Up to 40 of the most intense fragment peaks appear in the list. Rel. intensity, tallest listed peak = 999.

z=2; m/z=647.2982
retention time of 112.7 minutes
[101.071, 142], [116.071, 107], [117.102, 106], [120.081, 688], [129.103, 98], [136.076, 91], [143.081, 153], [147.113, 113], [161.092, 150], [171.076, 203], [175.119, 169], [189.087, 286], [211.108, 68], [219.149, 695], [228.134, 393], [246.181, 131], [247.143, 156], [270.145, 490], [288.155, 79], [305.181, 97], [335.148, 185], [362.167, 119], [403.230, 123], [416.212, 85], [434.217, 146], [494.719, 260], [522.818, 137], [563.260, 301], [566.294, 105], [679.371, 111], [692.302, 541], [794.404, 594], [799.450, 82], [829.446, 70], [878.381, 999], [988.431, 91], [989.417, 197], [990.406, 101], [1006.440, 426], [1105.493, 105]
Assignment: STVQWEEVC(+57.02)R
Assignment confidence: 0.99
Alternative assignments: n/a
PTMs: carbamidomethylation on C9
Precursor error: -0.1 ppm
Backbone bonds with an ion: 8 of 9
Organism: Homo sapiens
Ions assigned:
175.12	y1 +R
335.15	y2 +C(+57.02)
434.22	y3 +V
563.26	y4 +E
692.30	y5 +E
878.38	y6 +W
1006.44	y7 +Q
189.09	b2 +ST
288.16	b3 +V
416.21	b4 +Q
988.43	y7-H2O
989.42	y7-NH3
494.72	y7-H2O++
171.08	b2-H2O
270.15	b3-H2O
161.09	a2
228.13	internal VQ
101.07	Q immonium

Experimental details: Sample source (organism): Homo sapiens. Sample conditions: material: peripheral blood mononuclear cell nuclear extract; treatment: none (nuclear proteome); extract: nuclear extract, FASP digest; method: label-free, SAX fractionation; fraction: SAX pH 11. MS2 fragmentation method: HCD.